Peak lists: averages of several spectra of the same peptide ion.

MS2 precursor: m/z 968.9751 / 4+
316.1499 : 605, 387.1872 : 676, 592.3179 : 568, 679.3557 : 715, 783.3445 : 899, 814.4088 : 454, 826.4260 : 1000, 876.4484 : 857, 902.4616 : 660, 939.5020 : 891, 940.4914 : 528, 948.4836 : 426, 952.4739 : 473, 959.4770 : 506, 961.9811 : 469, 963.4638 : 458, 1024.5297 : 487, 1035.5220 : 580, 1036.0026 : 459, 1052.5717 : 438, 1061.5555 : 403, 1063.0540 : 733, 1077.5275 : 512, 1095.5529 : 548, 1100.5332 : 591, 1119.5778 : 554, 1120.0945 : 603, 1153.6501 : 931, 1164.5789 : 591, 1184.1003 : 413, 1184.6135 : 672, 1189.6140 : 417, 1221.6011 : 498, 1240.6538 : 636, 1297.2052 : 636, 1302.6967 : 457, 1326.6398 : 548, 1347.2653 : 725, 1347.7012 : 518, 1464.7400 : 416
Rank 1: QQILTEEQYLDALEEFGDEFDAKM[Oxidation]GAEAIQALLK, probability 0.60; alternatively another sequence or form, probability 0.40
Matched peaks: y22³⁺ 814.4088, y24³⁺ 876.4484, b8-H2O 952.4739, y18²⁺ 961.9811, y19²⁺ 1035.5220, y21²⁺ 1164.5789

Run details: The sample analysed here came from Escherichia coli. The data were collected using HCD fragmentation.